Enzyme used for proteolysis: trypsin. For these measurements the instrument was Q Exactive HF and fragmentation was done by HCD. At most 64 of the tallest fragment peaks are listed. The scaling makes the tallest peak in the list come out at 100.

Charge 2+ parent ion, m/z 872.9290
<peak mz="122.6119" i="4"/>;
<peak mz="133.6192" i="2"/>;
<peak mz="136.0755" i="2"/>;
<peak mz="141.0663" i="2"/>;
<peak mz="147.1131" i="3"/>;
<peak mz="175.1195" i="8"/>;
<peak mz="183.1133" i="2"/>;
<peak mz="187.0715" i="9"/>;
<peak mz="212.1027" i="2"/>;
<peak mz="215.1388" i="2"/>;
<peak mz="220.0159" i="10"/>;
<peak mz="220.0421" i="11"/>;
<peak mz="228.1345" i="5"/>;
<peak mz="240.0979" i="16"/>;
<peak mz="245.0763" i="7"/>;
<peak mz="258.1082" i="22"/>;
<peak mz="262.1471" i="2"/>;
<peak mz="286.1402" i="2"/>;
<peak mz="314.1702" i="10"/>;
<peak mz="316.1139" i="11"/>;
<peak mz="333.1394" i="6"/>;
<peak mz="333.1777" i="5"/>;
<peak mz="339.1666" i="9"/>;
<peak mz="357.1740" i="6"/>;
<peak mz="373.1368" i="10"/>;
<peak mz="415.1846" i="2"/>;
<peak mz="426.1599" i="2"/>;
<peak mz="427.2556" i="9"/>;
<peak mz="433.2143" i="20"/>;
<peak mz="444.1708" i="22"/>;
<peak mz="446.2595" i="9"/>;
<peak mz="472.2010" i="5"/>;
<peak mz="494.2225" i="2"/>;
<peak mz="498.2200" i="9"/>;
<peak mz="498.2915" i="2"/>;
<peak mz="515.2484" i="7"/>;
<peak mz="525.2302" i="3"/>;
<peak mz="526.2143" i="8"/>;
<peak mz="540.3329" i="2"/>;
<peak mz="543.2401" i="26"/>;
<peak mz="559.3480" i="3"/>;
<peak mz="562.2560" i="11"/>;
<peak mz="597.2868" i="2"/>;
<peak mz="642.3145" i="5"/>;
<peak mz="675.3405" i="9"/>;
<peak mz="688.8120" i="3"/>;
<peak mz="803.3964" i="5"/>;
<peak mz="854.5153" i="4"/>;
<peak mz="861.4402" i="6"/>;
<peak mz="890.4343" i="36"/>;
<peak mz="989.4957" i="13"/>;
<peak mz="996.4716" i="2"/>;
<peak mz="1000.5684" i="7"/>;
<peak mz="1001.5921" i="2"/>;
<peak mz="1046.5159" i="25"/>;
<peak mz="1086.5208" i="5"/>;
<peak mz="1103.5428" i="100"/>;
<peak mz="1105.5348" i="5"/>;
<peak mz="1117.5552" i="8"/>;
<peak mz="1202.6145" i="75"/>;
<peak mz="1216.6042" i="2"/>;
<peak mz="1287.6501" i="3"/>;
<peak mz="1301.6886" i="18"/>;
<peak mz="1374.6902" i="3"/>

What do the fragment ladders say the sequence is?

In neutral form, the 2+ precursor at m/z 872.9290 has a mass of 1743.843 Da.

y series from the C-terminal end, starting value H2O + H+ (19.018):
y1 175.1195: +156.1017 = R
y2 262.1471: +87.0276 = S
y4 433.2143: +171.0672 = a gap consistent with G + N
y5 562.2560: +129.0417 = E
y6 675.3405: +113.0845 = L/I
y7 803.3964: +128.0559 = Q
y8 890.4343: +87.0379 = S
y9 989.4957: +99.0614 = V
y10 1046.5159: +57.0202 = G
y11 1103.5428: +57.0269 = G
y12 1202.6145: +99.0717 = V
y13 1301.6886: +99.0741 = V
Step from the final y ion to the whole peptide (MH+): 443.16 = a stretch that the mass alone does not identify

From a start of one proton (1.007), the b ions read from the N-terminal end:
b(n) 187.0715: +186.0642 = a gap consistent with W, or A + D, or E + G
b(n) 316.1139: +129.0424 = E
b(n) 444.1708: +128.0569 = Q
b(n) 543.2401: +99.0693 = V
b(n) 642.3145: +99.0744 = V

Combined: {186.0642}EQVVGGVSQLE{171.0672}SR. These steps give only the mass of each gap. L is written for L/I.

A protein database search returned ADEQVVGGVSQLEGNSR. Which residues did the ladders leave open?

186.0642 = AD (calculated 186.064)
171.0672 = GN (calculated 171.064)
Calculated mass 1743.839 Da; observed 1743.843 Da.

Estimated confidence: very strong
Assigned peaks:
1103.5428  y11
1202.6145  y12
890.4343  y8
543.2401  b5
1046.5159  y10
444.1708  b4
258.1082  int EQ
433.2143  y4
1301.6886  y13
240.0979  int EQ-H2O
989.4957  y9
316.1139  b3
562.2560  y5
373.1368  int DEQ
675.3405  y6
339.1666  int EQV-H2O
187.0715  b2
175.1195  y1
526.2143  b5-NH3
245.0763  int DE
515.2484  y10-NH3^2
357.1740  int EQV
803.3964  y7
228.1345  int QV
1086.5208  y11-NH3
642.3145  b6
472.2010  int DEQV
525.2302  b5-H2O
426.1599  b4-H2O
262.1471  y2